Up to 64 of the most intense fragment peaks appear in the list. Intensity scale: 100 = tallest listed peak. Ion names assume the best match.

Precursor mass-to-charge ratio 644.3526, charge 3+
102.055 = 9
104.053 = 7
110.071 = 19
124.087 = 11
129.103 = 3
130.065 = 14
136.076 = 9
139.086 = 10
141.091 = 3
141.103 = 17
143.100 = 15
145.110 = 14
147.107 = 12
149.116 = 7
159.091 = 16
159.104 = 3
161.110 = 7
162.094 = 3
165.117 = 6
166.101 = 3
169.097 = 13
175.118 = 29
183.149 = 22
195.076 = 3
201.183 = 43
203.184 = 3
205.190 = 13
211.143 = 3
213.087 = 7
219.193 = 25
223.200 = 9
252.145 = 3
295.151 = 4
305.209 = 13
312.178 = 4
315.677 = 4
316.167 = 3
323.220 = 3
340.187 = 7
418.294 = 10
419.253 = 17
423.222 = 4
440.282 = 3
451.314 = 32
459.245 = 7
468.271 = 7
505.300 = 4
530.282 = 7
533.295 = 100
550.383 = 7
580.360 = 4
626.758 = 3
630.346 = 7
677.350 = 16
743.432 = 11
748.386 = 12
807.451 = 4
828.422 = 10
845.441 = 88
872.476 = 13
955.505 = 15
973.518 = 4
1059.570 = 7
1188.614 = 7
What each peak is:
* 175.118 = y1+
* 312.178 = y2+
* 459.245 = y3+
* 530.282 = y4+
* 677.350 = y5+
* 748.386 = y6+
* 845.441 = y7+
* 423.222 = y7++
* 1059.570 = y9+
* 1188.614 = y10+
* 419.253 = b1+
* 533.295 = b2+
* 630.346 = b3+
* 743.432 = b4+
* 872.476 = b5+
* 973.518 = b6+
* 295.151 = y2-NH3+
* 955.505 = b6-H2O+
* 505.300 = a2+
* 141.103 = int PA-CO
* 169.097 = int PA
* 183.149 = int PI-CO
* 211.143 = int PI
* 316.167 = int PAF
* 340.187 = int PIE
* 102.055 = E immonium
* 110.071 = H immonium
* 305.209 = intact tag
Proposed sequence: [iTRAQ8plex]-NNPIETLPAFAFHR, 0.99
Calculated mass: 1930.0368 Da; Precursor error: -0.4 ppm; Explained intensity: 58%; Backbone bonds with an ion: 13 of 13; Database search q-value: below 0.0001; Protein match: Leucine rich repeat containing 4Bb (A0A3Q1GVV6); Position in protein: 149-162; Species: Acanthochromis polyacanthus; Observed mass: 1930.036 Da; Order not shown by the fragments: none

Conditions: Source organism: Acanthochromis polyacanthus. Sample details: material: whole brain; time: juvenile, 5 weeks old; extract: protein, tryptic peptides, SCX fractionated; mixed channels: control and elevated CO2 (short-term, long-term, inter-generational) for sensitive and tolerant parental phenotypes. The proteins underwent trypsin digestion. Tandem mass spectra were obtained on Q Exactive HF.